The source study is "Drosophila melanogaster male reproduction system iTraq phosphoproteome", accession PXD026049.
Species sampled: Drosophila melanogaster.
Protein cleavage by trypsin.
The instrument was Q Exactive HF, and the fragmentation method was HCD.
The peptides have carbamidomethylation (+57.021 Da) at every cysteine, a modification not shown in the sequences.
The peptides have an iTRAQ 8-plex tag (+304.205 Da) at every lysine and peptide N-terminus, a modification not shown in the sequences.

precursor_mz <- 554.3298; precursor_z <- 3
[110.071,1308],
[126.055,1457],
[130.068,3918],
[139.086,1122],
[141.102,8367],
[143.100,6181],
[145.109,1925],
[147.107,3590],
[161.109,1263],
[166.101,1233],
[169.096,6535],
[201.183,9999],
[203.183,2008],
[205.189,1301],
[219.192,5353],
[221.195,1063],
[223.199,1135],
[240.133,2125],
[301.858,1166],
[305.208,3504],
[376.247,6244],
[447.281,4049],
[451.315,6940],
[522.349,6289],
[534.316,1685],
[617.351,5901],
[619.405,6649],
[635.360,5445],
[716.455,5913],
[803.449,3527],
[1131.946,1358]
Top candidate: AASTPAAAPPAK
ID confidence: secure, 99%
Modified residues: only the fixed ones; Calculated mass: 1659.9769 Da; Precursor error: -5.6 ppm; Intensity explained: 62%; Cleavages seen: 9 of 11; Protein match: Large ribosomal subunit protein eL22 (RpL22, P50887); Species: Drosophila melanogaster; Precursor neutral mass: 1659.968 Da
Annotated peaks:
141.102: int. PA-CO
451.315: y(1)
619.405: y(3)
169.096: int. PA
522.349: y(2)
376.247: b(1)
716.455: y(4)
617.351: b(4)-H2O
635.360: b(4)
447.281: b(2)
803.449: b(6)
305.208: cleaved tag
240.133: int. PAA
534.316: b(3)